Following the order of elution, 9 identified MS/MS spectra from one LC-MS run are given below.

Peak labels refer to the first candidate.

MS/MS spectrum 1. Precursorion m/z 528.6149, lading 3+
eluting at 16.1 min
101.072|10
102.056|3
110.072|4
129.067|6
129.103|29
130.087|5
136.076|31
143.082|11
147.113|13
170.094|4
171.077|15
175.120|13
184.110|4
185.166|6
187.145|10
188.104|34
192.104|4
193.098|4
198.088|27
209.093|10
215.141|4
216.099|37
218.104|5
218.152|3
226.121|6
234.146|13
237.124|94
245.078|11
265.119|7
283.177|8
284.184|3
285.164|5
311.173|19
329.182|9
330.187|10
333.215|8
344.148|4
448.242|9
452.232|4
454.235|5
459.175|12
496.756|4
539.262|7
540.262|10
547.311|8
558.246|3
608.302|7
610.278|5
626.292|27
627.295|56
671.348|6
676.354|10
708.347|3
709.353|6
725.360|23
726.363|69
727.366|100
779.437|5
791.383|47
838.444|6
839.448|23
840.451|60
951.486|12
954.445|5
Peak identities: 147.11: y1 +K, 779.44: y6, 671.35: y11^2, 454.24: b4, 129.10: y1-18, 130.09: y1-17, 226.12: b2-17, 101.07: imm. Q, 102.06: imm. E, 110.07: imm. H, 136.08: imm. Y
Putative IDs:
#1 NKPNDHVLQVYEK	0.90
Molecular formula: C70H110N20O22
Mass error: +7.9 ppm
Matched intensity: 12%
Neutral mass: 1582.823 Da
Probably co-isolated: TYDEVDVSK/2 at m/z 528.25, with 234.15: y2, 265.12: b2, 333.22: y3, 448.24: y4, 547.31: y5, 676.35: y6, 791.38: y7, 954.45: y8

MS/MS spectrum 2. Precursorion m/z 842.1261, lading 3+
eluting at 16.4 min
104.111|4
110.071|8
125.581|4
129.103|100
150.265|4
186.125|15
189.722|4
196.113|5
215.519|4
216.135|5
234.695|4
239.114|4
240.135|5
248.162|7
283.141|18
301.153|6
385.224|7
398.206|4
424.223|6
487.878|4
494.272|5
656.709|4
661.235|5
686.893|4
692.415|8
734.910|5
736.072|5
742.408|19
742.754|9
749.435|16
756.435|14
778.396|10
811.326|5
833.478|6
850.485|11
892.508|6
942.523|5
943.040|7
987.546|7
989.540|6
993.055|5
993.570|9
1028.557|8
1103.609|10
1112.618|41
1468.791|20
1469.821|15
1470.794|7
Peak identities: 248.16: y2 +TK, 385.22: y3 +H, 692.42: y6 +PPI, 749.44: y7 +G, 850.49: y8 +T, 987.55: y9 +H, 494.27: y9^2, 1468.79: y14, 734.91: y14^2, 942.52: y18^2, 993.06: y19^2 +T, 1028.56: y20^2 +A, 1112.62: y22^2 +PA, 301.15: b3 +DGK, 398.21: b4 +P, 129.10: y1-18, 1103.61: y22-18^2, 283.14: b3-18, 240.14: int. PAA, 110.07: imm. H
Putative IDs:
#1 DGKPAATTVSKPAEALHTGPPIHTK	0.99
Molecular formula: C111H182N32O35
Mass error: +4.7 ppm
Matched intensity: 60%
Neutral mass: 2523.356 Da

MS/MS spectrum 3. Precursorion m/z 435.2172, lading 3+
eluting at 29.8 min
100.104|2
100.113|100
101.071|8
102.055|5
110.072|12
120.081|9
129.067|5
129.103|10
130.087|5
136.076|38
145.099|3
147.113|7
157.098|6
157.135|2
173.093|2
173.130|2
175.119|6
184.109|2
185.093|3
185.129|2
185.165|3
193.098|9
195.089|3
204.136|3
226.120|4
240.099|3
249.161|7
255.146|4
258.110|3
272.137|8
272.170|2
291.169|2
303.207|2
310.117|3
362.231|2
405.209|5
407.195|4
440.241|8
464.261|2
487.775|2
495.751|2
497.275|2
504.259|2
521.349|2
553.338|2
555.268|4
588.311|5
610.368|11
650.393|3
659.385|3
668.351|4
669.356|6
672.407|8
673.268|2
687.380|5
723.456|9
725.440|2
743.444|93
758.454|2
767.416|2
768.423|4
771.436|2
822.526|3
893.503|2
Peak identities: 147.11: y1 +K, 204.14: y2 +G, 291.17: y3 +S, 405.21: y4 +N, 673.27: b6, 129.10: y1-18, 130.09: y1-17, 110.07: imm. H, 120.08: imm. F
Putative IDs:
#1 TDGHFDLINSGK	0.90
Molecular formula: C56H86N16O20
Mass error: +7.2 ppm
Matched intensity: 11%
Neutral mass: 1302.630 Da

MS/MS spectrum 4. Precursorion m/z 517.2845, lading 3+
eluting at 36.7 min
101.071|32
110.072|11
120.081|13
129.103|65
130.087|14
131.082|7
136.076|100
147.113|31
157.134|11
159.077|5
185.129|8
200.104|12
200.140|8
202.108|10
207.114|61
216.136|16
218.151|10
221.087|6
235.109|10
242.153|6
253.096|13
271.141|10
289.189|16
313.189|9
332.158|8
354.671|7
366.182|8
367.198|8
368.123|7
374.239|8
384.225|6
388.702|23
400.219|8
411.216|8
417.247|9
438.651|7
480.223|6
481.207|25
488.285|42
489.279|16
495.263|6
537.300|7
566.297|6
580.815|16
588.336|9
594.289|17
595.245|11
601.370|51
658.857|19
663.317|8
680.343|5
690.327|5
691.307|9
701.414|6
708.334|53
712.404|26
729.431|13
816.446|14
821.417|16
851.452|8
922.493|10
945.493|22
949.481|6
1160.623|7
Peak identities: 147.11: y1 +K, 218.15: y2 +A, 289.19: y3 +A, 417.25: y4 +Q, 488.29: y5 +A, 601.37: y6 +L, 729.43: y7 +Q, 366.18: b3 +IDH, 481.21: b4 +D, 594.29: b5 +L, 708.33: b6 +N, 354.67: b6^2, 821.42: b7 +L, 411.22: b7^2, 949.48: b8 +Q, 129.10: y1-18, 130.09: y1-17, 200.14: y2-18, 400.22: y4-17, 712.40: y7-17, 690.33: b6-18, 691.31: b6-17, 566.30: a5, 680.34: a6, 271.14: int. AQA, 313.19: int. QLA, 368.12: int. DHD, 384.23: int. LAQA, 480.22: int. HDLN, 101.07: imm. Q, 110.07: imm. H
Putative IDs:
#1 IDHDLNLQLAQAAK	0.99
Molecular formula: C67H112N20O22
Mass error: +3.7 ppm
Matched intensity: 52%
Neutral mass: 1548.832 Da

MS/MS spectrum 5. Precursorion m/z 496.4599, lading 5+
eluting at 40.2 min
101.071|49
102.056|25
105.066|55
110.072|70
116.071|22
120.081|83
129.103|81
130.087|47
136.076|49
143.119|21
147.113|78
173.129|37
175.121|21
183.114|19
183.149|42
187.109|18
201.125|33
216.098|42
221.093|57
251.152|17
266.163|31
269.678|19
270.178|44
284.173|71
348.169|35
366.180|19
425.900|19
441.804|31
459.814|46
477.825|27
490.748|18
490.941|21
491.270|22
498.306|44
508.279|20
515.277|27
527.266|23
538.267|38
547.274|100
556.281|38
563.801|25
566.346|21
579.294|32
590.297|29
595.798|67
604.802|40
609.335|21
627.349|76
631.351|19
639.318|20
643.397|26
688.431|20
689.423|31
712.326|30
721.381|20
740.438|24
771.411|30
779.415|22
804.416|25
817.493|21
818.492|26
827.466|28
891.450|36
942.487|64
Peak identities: 147.11: y1 +K, 284.17: y2 +H, 498.31: y4 +TI, 627.35: y5 +E, 740.44: y6 +L, 827.47: y7 +S, 942.49: y8 +D, 579.29: y10^2 +SQ, 366.18: b3 +EVH, 721.38: b6 +LEL, 556.28: b9^2 +M[+15.9949]KD, 604.80: b10^2 +P, 129.10: y1-18, 130.09: y1-17, 266.16: y2-18, 609.34: y5-18, 527.27: y9-17^2, 348.17: b3-18, 590.30: b5-18, 547.27: b9-18^2, 595.80: b10-18^2, 102.06: a1, 201.13: a2, 216.10: int. SQ, 251.15: int. HL, 101.07: imm. Q, 110.07: imm. H
Putative IDs:
#1 EVHLELM[+15.9949]KDPISQDSLETIHK	0.99
Molecular formula: C107H176N28O37S
Mass error: +6.4 ppm
Matched intensity: 52%
Neutral mass: 2477.263 Da

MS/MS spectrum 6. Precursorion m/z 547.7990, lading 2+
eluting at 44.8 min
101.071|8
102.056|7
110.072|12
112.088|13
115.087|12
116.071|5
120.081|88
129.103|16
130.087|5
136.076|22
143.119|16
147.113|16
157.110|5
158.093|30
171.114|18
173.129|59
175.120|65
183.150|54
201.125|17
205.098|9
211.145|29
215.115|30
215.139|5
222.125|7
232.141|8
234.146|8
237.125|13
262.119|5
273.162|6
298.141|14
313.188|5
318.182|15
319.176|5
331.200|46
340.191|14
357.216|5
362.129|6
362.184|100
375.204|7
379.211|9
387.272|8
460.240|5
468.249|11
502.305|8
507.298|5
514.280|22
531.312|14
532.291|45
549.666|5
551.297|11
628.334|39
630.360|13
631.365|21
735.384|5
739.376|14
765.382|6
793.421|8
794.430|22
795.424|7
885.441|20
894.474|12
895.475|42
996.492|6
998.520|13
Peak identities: 175.12: y1 +R, 387.27: y3 +LV, 502.31: y4 +D, 630.36: y5 +Q, 793.42: y6 +Y, 894.47: y7 +T, 201.13: b2 +SL, 157.11: y1-18, 158.09: y1-17, 173.13: a2, 101.07: imm. Q, 112.09: imm. R-17, 136.08: imm. Y
Putative IDs:
#1 SLTYQDLVR	0.99
Molecular formula: C48H79N13O16
Mass error: +6.1 ppm
Matched intensity: 23%
Neutral mass: 1093.583 Da

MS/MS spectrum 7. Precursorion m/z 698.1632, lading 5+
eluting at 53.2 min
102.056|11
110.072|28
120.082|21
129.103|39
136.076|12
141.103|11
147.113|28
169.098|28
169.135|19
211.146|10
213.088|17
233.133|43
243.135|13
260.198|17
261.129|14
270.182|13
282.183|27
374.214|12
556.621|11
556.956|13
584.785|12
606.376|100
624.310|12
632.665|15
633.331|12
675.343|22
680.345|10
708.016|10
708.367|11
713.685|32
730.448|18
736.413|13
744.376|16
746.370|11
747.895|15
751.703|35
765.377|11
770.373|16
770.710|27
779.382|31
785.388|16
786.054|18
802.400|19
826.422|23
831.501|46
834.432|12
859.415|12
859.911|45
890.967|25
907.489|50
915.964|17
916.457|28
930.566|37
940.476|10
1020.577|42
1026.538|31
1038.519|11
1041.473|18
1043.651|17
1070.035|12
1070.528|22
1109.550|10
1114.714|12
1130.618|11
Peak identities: 147.11: y1 +K, 260.20: y2 +I, 736.41: y6, 907.49: y8 +GN, 1020.58: y9 +L, 826.42: b6, 708.37: b11^2, 834.43: b13^2 +HD, 556.62: b13^3, 890.97: b14^2 +I, 675.34: b16^3 +NE, 1070.04: b17^2 +D, 713.69: b17^3, 751.70: b18^3 +N, 785.39: b19^3 +T, 129.10: y1-18, 102.06: imm. E, 110.07: imm. H, 136.08: imm. Y, 556.96: b13^3 M+1, 1070.53: b17^2 M+1
Putative IDs:
#1 RYYQSKPLIEHHDINEDNTLLGNYEALIK	0.90
Molecular formula: C156H240N42O49
Mass error: +6.2 ppm
Matched intensity: 35%
Neutral mass: 3485.780 Da

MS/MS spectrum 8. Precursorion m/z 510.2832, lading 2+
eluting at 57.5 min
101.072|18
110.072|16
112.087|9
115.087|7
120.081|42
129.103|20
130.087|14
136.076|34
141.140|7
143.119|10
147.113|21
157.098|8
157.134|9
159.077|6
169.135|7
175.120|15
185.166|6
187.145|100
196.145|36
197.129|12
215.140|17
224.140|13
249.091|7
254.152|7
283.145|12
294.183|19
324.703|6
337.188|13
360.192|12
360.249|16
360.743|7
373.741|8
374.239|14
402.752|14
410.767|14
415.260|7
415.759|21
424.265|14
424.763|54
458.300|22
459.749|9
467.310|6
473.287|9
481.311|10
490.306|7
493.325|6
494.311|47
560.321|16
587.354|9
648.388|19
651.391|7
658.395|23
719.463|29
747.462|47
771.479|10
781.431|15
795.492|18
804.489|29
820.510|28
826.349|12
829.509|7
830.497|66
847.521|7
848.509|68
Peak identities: 175.12: y1 +R, 587.35: y5, 294.18: y5^2, 658.40: y6 +A, 771.48: y7 +L, 249.09: b2 +M[+15.9949]T, 112.09: imm. R-17
Putative IDs:
#1 M[+15.9949]TLAELLGR	0.90
Molecular formula: C43H78N12O14S
Mass error: +3.7 ppm
Matched intensity: 8%
Neutral mass: 1018.552 Da

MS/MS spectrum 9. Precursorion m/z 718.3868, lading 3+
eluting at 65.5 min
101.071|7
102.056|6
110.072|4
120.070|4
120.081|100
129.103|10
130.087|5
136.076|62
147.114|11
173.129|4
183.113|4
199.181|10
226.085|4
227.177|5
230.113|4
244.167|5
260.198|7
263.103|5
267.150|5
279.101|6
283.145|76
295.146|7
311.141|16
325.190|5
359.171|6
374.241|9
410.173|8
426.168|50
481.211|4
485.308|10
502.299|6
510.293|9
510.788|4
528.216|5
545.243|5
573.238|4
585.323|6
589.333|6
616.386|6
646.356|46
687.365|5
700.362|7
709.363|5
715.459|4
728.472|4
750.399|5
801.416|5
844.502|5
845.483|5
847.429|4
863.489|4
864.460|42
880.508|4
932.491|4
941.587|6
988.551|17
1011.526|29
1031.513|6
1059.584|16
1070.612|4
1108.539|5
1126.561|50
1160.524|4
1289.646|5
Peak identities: 147.11: y1 +K, 260.20: y2 +L, 485.31: y4 +PQ, 687.37: y6 +SD, 801.42: y7 +N, 1031.51: y9 +TE, 1160.52: y10 +E, 227.18: b2 +IL, 880.51: b8, 129.10: y1-18, 130.09: y1-17, 1011.53: y18-18^2, 863.49: b8-17, 199.18: a2, 101.07: imm. Q, 102.06: imm. E
Putative IDs:
#1 ILSLEPLNIETENSDPQLK	0.90
Molecular formula: C94H157N23O34
Mass error: +5.7 ppm
Matched intensity: 16%
Neutral mass: 2152.139 Da
Probably co-isolated: FYDFFAGSQNLK/2 at m/z 718.85, with 311.14: b2, 374.24: y3, 426.17: b3, 502.30: y4, 573.24: b4, 589.33: y5, 646.36: y6, 864.46: y8, 1126.56: y10

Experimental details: Sample: Saccharomyces cerevisiae. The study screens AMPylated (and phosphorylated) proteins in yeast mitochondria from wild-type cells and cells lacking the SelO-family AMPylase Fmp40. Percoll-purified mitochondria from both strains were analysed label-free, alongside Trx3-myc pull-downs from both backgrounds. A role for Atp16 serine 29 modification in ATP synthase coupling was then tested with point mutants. Conditions of this sample: material: mitochondria; genotype: fmp40 deletion; method: Orbitrap Exploris 480, DDA positive mode. Enzyme used for proteolysis: trypsin. Acquired with HCD fragmentation.